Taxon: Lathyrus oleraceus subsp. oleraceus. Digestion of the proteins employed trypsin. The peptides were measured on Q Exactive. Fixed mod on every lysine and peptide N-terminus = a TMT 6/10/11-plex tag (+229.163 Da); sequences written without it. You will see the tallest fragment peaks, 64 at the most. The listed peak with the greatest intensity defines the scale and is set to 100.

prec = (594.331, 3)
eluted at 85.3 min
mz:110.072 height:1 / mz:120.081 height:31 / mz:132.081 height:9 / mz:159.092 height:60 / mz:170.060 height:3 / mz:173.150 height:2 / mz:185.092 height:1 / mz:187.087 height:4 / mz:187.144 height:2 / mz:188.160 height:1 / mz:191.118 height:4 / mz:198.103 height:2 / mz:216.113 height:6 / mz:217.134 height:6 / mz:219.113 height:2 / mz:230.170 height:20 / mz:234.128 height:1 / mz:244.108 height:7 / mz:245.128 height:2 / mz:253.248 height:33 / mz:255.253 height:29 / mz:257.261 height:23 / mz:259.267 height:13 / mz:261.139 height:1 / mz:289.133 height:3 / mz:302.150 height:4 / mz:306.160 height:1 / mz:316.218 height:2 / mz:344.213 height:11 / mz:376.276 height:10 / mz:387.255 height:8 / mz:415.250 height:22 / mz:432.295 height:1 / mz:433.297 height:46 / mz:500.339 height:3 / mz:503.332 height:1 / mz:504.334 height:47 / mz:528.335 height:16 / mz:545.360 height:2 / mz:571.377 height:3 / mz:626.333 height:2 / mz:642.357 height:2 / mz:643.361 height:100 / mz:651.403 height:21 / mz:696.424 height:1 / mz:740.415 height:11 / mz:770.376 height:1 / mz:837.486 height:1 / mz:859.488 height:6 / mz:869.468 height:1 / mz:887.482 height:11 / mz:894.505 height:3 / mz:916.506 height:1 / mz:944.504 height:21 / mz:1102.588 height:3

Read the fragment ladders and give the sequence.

For precursor m/z 594.331 and charge 3+: neutral mass 1779.971 Da.

y ions, from the C-terminus, starting at water plus a proton (19.018):
y1 376.276: +357.258 = K(+229.16)
y2 433.297: +57.021 = G
y3 504.334: +71.037 = A
y4 651.403: +147.069 = F
y5 837.486: +186.083 = W
y6 894.505: +57.019 = G
Going from the last y ion to the whole peptide (MH+): 886.47 = an open gap

b series, read from the N-terminus, starting from a proton (1.007):
b1 344.213: +343.206 = N with the terminal +229.16
b2 415.250: +71.037 = A
b3 528.335: +113.085 = L/I
b4 643.361: +115.026 = D
b5 740.415: +97.054 = P
b6 887.482: +147.067 = F
b7 944.504: +57.022 = G

The peptide that matches is NALDPFGWFAGK, with a calculated mass of 1779.971 Da. Caveat: nothing in these steps tells L from I.

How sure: 0.99
Fragment assignments: Imm-F at 120.081; Imm-W at 159.092; internal FA-CO at 191.118; internal GW-CO at 216.113; internal PF-CO at 217.134; internal FA at 219.113; tag ion at 230.170; internal GW at 244.108; internal PF at 245.128; internal PFG at 302.150; a1 at 316.218; b1 at 344.213; y1 at 376.276; a2 at 387.255; b2 at 415.250; y2 at 433.297; a3 at 500.339; y3 at 504.334; b3 at 528.335; b4-NH3 at 626.333; b4 at 643.361; y4 at 651.403; b5 at 740.415; y5 at 837.486; a6 at 859.488; b6-H2O at 869.468; b6 at 887.482; y6 at 894.505; a7 at 916.506; b7 at 944.504